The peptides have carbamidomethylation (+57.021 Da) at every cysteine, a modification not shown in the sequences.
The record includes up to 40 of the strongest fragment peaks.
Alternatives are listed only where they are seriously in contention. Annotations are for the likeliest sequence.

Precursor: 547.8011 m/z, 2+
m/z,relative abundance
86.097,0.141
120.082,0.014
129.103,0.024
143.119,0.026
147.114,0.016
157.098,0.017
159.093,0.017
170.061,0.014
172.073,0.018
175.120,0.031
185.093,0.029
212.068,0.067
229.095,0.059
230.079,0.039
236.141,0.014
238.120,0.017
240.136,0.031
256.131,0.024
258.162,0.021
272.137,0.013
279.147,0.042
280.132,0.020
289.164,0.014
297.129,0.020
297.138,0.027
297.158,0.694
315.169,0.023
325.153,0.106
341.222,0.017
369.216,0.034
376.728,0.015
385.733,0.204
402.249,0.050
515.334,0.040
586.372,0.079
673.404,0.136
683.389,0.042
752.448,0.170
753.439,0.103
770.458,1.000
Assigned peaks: 175.120 (y1), 289.164 (y2), 402.249 (y3), 515.334 (y4), 586.372 (y5), 673.404 (y6), 770.458 (y7), 385.733 (y7++), 212.068 (b3), 325.153 (b4), 272.137 (y2-NH3), 752.448 (y7-H2O), 376.728 (y7-H2O++), 297.158 (a4), 157.098 (int. PS-CO), 185.093 (int. PS), 238.120 (int. PSA-H2O), 256.131 (int. PSA), 341.222 (int. IIN), 369.216 (int. IPSA), 86.097 (imm. L/I)
First choice: GD[Dehydrated]GIPSAIINR
Certainty: 0.80
Measured neutral mass: 1093.588 Da

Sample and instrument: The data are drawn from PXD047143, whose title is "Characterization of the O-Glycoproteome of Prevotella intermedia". Organism: Prevotella intermedia ATCC 25611 = DSM 20706. Sample details: strain: ATCC 25611. Peptides were generated by digestion with trypsin. Tandem mass spectra were obtained on Orbitrap Fusion Lumos.